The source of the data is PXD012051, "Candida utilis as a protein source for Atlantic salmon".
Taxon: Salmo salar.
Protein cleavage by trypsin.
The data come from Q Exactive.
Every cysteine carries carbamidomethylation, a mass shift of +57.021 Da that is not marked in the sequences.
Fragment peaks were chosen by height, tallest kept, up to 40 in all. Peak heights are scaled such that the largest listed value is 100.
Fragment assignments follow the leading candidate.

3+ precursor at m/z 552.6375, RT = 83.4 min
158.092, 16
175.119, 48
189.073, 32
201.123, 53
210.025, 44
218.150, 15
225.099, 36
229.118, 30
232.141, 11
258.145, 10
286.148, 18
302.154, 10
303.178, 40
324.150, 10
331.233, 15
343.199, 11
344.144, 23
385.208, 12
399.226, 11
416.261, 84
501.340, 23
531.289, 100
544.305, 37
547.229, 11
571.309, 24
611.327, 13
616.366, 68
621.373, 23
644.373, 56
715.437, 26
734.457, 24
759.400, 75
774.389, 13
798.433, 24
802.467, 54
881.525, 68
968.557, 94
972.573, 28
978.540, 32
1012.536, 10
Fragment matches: y(1)-NH3 = 158.092; y(1) = 175.119; y(2) = 232.141; y(3)-NH3 = 286.148; y(3) = 303.178; b(3) = 343.199; internal DID = 344.144; y(4) = 416.261; y(5) = 531.289; b(5) = 571.309; y(6) = 644.373; y(7) = 759.400; b(7) = 798.433; b(9) = 1012.536
Likeliest peptide: VKDIDLNVDIDIAGR - 0.99
PTMs: none
Formula: C71H122N20O25
Monoisotopic mass: 1654.8890 Da
Mass error: +1.0 ppm
Species: Salmo salar
Neutral mass: 1654.891 Da